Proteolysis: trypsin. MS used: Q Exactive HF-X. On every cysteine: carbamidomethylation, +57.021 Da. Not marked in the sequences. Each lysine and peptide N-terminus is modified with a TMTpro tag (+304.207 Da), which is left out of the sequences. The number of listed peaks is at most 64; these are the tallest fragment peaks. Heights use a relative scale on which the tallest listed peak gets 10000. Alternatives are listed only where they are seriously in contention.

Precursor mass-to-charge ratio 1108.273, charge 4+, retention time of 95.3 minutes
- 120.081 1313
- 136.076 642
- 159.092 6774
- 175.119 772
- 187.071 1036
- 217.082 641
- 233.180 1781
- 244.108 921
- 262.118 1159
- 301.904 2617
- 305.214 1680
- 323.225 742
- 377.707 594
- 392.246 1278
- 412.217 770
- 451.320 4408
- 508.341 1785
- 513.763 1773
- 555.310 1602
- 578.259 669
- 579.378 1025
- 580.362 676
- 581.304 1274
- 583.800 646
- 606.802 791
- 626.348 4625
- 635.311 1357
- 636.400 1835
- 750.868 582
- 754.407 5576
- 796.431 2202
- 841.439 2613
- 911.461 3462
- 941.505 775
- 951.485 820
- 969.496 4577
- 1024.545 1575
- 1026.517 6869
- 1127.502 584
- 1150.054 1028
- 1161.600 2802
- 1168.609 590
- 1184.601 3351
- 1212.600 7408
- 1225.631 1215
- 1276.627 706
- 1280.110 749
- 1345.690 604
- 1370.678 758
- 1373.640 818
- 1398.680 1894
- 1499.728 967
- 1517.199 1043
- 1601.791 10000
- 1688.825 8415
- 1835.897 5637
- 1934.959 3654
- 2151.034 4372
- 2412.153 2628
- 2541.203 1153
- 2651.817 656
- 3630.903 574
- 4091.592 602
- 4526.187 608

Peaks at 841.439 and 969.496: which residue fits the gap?
The separation is 128.057, consistent with glutamine (Q) at residue mass 128.059.

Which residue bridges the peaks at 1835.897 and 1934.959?
The peaks are 99.062 apart, matching valine (V) with residue mass 99.068.

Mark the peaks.
451.320,y1 +K
508.341,y2 +G
579.378,y3 +A
636.400,y4 +G
796.431,y5 +C
911.461,y6 +D
1024.545,y7 +L
1161.600,y8 +H
581.304,y8^2
1276.627,y9 +D
1601.791,y12 +PVE
1688.825,y13 +S
1835.897,y14 +F
1934.959,y15 +V
2151.034,y17 +SE
2412.153,y19 +NF
1280.110,y20^2 +F
392.246,b1 +S
555.310,b2 +Y
626.348,b3 +A
754.407,b4 +Q
841.439,b5 +S
969.496,b6 +Q
1026.517,b7 +G
1212.600,b8 +W
1398.680,b9 +W
1499.728,b10 +T
2541.203,y20-H2O
951.485,b6-H2O
941.505,a6
1184.601,a8
1370.678,a9
187.071,internal-GE
217.082,internal-SE
244.108,internal-GW
262.118,internal-FN
578.259,internal-PVEDH
120.081,imm(F)
136.076,imm(Y)
159.092,imm(W)
305.214,tag ion

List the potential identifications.
SYAQSQGWWTGEGEFNFSEVFSPVEDHLDCGAGK
Posterior probability: 0.99

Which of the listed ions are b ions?
b1, b2, b3, b4, b5, b6, b7, b8, b9 and b10.

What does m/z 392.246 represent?
At m/z 392.246 the ion is b1, which denotes the first residue (S), charge 1+.